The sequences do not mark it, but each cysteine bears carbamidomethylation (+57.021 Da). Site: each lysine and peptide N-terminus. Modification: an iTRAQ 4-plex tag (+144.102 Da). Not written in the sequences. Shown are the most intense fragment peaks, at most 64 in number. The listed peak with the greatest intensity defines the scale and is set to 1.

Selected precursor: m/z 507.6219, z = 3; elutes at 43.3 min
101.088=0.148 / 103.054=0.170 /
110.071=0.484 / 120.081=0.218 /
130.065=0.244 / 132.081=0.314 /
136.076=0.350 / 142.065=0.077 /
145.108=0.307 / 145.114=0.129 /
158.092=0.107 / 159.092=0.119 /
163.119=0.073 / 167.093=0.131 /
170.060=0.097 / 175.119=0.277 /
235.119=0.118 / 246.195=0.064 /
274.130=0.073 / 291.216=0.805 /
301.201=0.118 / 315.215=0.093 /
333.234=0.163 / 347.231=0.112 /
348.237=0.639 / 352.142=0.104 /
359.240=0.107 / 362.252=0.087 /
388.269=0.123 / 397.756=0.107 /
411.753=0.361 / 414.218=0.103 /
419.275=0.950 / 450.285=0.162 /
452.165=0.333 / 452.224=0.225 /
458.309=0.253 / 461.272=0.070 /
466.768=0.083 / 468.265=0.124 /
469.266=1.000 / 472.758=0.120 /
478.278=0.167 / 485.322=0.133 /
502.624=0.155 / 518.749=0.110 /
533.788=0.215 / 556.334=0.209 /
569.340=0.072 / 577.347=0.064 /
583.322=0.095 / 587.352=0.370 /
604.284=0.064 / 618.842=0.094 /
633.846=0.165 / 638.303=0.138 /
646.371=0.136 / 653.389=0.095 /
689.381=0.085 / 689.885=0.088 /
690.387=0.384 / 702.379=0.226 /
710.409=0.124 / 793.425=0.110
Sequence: VAYVSFGPHAGK
Confidence: very high
Molecular formula: C66[13C]6H109N17[15N]2O17; Mass error: +3.1 ppm; Intensity explained: 38%; Cleavages seen: 9 of 11; Protein: Large ribosomal subunit protein eL14 (RPL14, P50914); Taxon: Homo sapiens; Order not shown by the fragments: V1-A2, S5-F6
Matched peaks:
- y3, 419.28
- y1, 291.22
- y2, 348.24
- imm H, 110.07
- imm Y, 136.08
- intact tag, 145.11
- imm F, 120.08
- y4, 556.33
- b3, 478.28
- a3, 450.29
- b5-H2O, 646.37
- y6, 710.41
- y8^2, 472.76
- y5, 653.39
- b2, 315.22
- b4, 577.35

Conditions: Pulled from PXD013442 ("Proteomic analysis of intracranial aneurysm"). Sample species: Homo sapiens. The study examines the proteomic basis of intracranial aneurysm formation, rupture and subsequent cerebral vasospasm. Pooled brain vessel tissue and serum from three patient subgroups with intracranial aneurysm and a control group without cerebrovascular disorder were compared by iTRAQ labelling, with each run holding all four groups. Sample conditions: material: brain vessel tissue; groups in itraq mix: control and three intracranial aneurysm subgroups (pooled). The proteins were cleaved with trypsin. Spectra from LTQ Orbitrap, fragmentation method HCD.